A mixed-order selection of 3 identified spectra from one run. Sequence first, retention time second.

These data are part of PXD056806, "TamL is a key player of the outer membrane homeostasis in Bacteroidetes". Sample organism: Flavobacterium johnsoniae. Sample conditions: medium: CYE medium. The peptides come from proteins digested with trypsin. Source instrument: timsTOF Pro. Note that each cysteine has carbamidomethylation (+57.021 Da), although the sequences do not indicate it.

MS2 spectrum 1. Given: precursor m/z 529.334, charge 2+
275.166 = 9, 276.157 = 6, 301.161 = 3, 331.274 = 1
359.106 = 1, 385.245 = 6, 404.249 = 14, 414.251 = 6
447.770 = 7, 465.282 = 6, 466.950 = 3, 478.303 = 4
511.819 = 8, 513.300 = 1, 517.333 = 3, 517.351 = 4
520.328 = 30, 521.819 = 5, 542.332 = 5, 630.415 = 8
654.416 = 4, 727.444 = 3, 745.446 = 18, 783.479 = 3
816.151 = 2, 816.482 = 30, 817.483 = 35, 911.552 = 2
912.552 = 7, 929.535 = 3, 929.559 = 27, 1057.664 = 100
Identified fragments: 276.157: y2 +EK; 404.249: y3 +K; 517.333: y4 +I; 630.415: y5 +I; 745.446: y6 +D; 816.482: y7 +A; 929.559: y8 +I; 465.282: y8++; 654.416: b6; 911.552: b8 +KE; 727.444: y6-H2O; 447.770: b8-NH3++; 520.328: precursor-H2O++; 1057.664: precursor
First choice: KIADIIKEK
Posterior probability: 99%
Other candidates: none
Retention time: 22.5 min

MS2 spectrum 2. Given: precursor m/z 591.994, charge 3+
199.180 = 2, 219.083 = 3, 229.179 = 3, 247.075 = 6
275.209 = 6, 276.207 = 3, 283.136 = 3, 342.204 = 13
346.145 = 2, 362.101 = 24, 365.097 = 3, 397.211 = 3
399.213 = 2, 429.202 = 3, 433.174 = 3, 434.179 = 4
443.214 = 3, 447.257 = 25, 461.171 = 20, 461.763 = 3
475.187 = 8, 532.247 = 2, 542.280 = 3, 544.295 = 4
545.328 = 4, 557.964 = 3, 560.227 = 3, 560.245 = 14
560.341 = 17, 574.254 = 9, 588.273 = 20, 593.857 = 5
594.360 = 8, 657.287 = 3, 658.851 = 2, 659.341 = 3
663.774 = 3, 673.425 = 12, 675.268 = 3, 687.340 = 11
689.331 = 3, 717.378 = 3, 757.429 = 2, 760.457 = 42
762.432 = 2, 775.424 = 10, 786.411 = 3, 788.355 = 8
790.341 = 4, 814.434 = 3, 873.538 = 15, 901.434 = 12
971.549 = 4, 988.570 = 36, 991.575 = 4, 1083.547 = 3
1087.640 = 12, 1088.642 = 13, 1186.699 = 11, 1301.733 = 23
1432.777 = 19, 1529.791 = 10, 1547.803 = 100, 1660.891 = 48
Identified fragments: 275.209: y2 +KK; 447.257: y4 +GD; 560.341: y5 +I; 673.425: y6 +I; 760.457: y7 +S; 873.538: y8 +I; 988.570: y9 +D; 1087.640: y10 +V; 1186.699: y11 +V; 593.857: y11++; 1301.733: y12 +D; 1432.777: y13 +M; 1547.803: y14 +D; 1660.891: y15 +L; 342.204: b3 +LLD; 588.273: b5 +MD; 687.340: b6 +V; 786.411: b7 +V; 901.434: b8 +D; 814.434: b15++; 971.549: y9-NH3; 1529.791: y14-H2O; 1083.547: b10-H2O; 199.180: a2; 659.341: a6; 247.075: int DM; 346.145: int MDV; 362.101: int DMD; 429.202: int DVVD; 461.171: int DMDV; 475.187: int LDMD; 594.360: y11++ isotope; 1088.642: y10 isotope
First choice: LLDMDVVDISIIGDKK
Posterior probability: 99%
Other candidates: none
Retention time: 76.3 min

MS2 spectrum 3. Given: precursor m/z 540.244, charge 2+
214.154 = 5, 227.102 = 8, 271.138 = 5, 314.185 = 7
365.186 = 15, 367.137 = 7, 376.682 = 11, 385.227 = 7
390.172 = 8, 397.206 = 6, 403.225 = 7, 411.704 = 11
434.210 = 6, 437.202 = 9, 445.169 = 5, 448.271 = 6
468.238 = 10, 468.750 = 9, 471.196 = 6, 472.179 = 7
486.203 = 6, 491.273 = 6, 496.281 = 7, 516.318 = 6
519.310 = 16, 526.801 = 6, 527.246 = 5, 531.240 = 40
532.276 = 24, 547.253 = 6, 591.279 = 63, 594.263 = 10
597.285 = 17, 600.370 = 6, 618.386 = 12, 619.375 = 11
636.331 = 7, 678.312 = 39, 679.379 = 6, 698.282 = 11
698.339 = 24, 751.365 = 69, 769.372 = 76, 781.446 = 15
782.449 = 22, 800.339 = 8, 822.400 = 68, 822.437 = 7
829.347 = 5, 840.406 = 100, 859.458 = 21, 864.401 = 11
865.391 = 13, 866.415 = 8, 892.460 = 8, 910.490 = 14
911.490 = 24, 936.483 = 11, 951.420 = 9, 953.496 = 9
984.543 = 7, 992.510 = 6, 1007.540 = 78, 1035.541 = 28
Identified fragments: 365.186: y3 +MSK; 591.279: y5 +PE; 678.312: y6 +S; 864.401: y7 +W; 951.420: y8 +S; 471.196: b4-H2O; 472.179: b4-NH3; 698.282: b6-NH3; 531.240: precursor-H2O++
First choice: QSWSPEMSK
Posterior probability: 99%
Other candidates: none
Apparently also in the isolation window: APEYVATVTK/2 at m/z 539.79, with 519.310: y5; 618.386: y6; 781.446: y7; 910.490: y8; 1007.540: y9
Retention time: 26.8 min